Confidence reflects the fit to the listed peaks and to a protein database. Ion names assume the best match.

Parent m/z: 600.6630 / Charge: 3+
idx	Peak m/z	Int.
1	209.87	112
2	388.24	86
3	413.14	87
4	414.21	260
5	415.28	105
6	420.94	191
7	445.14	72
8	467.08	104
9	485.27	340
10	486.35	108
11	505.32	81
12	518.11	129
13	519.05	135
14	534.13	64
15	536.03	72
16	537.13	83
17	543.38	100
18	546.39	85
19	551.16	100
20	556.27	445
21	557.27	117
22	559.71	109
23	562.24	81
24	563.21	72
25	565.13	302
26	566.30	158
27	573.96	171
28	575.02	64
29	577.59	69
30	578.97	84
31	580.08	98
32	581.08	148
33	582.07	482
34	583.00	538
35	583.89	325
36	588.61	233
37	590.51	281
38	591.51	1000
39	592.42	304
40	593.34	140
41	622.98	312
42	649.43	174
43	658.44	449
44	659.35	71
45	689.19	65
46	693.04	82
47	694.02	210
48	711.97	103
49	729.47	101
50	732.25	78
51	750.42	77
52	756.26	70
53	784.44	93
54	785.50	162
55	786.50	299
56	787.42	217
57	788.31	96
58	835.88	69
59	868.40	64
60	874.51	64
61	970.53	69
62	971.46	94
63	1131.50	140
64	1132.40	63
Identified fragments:
y5	485.27
y6	556.27
y8	784.44
y10	970.53
y15++	750.42
b7	729.47
b11	1131.50
b12++	622.98
b13++	658.44
b13-H2O++	649.43
y4 or b4	414.21
y14++ or b14++	694.02
y5 iso1	486.35
y6 iso1	557.27
b11 iso1	1132.40
Interpretation: SNVITTITADDLAAPGLK
Match probability: 99%
Could also be: none
Elemental formula: C78H134N20O28
Calculated monoisotopic mass: 1798.9676 Da
Error: -0.3 ppm
Intensity explained: 28%
Cleavages seen: 7 of 17
Neutral mass: 1798.967 Da
Termini: one end was not made by the enzyme

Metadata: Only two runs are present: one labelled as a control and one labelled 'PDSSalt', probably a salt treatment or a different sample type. Proteins were proteolysed with trypsin. Fragmentation type: CID. Low-resolution MS/MS; allow 0.5 m/z on fragment masses.